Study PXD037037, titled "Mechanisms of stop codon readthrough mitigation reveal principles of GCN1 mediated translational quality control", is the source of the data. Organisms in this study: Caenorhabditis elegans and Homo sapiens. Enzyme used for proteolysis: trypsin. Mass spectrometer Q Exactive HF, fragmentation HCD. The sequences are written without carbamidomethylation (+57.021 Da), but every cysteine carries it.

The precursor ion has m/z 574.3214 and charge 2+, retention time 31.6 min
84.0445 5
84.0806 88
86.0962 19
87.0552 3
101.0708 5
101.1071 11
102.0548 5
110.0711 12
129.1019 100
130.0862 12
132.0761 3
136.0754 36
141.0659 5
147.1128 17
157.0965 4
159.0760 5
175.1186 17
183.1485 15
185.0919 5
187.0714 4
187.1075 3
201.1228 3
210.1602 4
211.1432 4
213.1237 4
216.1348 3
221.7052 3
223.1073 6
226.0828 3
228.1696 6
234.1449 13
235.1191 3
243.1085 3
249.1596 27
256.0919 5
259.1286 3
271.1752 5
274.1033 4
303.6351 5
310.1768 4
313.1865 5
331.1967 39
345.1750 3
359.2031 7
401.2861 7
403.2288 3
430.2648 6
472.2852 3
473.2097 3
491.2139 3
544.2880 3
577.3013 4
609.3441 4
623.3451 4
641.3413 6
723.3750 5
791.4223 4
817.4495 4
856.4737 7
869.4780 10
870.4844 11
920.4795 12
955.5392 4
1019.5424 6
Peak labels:
mz,ion
147.11,y1
234.14,y2
331.20,y3
430.26,y4
577.30,y5
920.48,y8
1019.54,y9
228.17,b2
817.45,b7
129.10,y1-18
130.09,y1-17
216.13,y2-18
313.19,y3-18
856.47,y8-64
955.54,y9-64
210.16,b2-18
211.14,b2-17
101.11,a1
491.21,int. ETLM(ox)
84.04,immonium E-18
84.08,immonium K-17
86.10,immonium L/I
102.05,immonium E
Top hit: KVETLM(ox)VPSK
Match confidence: firm
PTMs: oxidation on M6 | Precursor mass error: -3.1 ppm | Bond coverage: 7 of 9 | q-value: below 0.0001 | Taxon: Homo sapiens